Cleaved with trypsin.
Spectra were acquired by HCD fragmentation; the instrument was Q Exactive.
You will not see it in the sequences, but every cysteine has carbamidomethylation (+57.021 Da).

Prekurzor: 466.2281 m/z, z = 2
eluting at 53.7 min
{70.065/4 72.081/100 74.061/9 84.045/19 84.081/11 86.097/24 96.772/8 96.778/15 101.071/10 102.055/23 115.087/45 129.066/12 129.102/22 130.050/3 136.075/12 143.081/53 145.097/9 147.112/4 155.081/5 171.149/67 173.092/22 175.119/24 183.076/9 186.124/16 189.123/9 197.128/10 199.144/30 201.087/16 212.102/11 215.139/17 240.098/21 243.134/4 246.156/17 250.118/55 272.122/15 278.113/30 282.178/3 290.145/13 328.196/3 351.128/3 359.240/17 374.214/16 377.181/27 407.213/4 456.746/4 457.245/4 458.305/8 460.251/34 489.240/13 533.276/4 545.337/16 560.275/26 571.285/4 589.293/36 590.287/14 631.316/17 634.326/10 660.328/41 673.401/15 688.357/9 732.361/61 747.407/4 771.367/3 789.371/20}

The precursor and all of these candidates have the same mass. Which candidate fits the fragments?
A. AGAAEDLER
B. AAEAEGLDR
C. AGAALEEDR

B, sequence AAEAEGLDR.

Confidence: 99%
Explained peaks:
84.045: E-H2O immonium
86.097: L/I immonium
102.055: E immonium
115.087: a2
143.081: b2
175.119: y1
272.122: b3
290.145: y2
460.251: y4
571.285: y5-H2O
589.293: y5
660.328: y6
771.367: y7-H2O
789.371: y7